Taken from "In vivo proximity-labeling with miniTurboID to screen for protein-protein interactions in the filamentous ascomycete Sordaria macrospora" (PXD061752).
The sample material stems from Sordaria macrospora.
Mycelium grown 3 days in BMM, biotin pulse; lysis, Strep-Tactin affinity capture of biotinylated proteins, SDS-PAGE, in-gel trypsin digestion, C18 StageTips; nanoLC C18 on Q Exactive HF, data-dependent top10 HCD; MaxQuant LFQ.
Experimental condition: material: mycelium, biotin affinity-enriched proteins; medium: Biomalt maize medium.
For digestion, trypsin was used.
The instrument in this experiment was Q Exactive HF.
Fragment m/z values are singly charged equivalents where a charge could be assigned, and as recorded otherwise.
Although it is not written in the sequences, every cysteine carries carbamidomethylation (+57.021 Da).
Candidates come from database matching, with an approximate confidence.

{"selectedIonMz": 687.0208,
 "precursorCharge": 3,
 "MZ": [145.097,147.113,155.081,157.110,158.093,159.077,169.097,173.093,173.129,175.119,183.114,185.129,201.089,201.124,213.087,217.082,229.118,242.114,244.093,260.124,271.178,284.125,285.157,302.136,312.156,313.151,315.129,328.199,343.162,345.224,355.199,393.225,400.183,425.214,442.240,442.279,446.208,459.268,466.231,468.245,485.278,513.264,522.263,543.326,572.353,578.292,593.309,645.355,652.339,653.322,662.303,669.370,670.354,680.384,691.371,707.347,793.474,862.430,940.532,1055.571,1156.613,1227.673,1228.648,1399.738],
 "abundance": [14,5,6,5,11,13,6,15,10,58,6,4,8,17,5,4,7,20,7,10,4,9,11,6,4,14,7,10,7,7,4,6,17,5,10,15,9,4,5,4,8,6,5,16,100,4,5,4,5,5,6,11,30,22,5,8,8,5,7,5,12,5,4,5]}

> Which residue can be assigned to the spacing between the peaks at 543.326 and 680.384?
The peaks are 137.058 apart, matching histidine (H) with residue mass 137.059.

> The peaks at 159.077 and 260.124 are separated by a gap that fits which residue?
Between the peaks lies a gap of 101.047, matching threonine (T), for which the residue mass is 101.048.

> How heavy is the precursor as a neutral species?
2058.041 Da, the result of (m/z minus 1.00728) times 3.

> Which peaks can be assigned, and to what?
175.12 is y1, 345.22 is y3, 442.28 is y4, 543.33 is y5, 680.38 is y6, 793.47 is y7, 940.53 is y8, 1055.57 is y9, 1156.61 is y10, 1399.74 is y13, 159.08 is b2, 260.12 is b3, 157.11 is y1-H2O, 158.09 is y1-NH3, 328.20 is y3-NH3, 691.37 is y13-H2O 2+, 242.11 is b3-H2O, 313.15 is b4-H2O, 284.13 is int. TAE-H2O, 302.14 is int. TAE

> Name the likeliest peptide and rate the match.
SATAETVTAATDFLHTPAVR (confidence 0.99)

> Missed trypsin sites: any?
Zero.

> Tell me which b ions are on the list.
b2 and b3.

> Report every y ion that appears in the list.
y1, y3, y4, y5, y6, y7, y8, y9, y10 and y13.